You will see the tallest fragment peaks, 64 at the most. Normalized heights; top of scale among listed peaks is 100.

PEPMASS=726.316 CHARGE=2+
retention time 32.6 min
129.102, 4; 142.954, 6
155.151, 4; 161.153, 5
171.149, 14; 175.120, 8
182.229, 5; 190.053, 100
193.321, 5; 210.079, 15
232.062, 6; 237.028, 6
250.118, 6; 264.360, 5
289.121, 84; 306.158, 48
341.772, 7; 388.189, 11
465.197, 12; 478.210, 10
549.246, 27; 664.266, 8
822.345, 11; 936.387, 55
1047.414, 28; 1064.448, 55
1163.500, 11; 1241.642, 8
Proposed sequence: (ac)-M(ox)VVQNSADAGDMR
Estimated confidence: 0.99
Not ruled out: none close
Bonds covered: 10 of 12; Organism: Homo sapiens; Observed mass: 1450.617 Da; Order taken from the database: S6-A7, G10-D11
Assigned peaks:
  175.12 y1
  306.16 y2
  478.21 y4
  549.25 y5
  664.27 y6
  822.35 y8
  936.39 y9
  1064.45 y10
  1163.50 y11
  190.05 b1
  289.12 b2
  388.19 b3
  1047.41 y10-NH3

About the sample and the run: Derived from Homo sapiens. Proteins were subjected to digestion with trypsin. Fragmentation | HCD.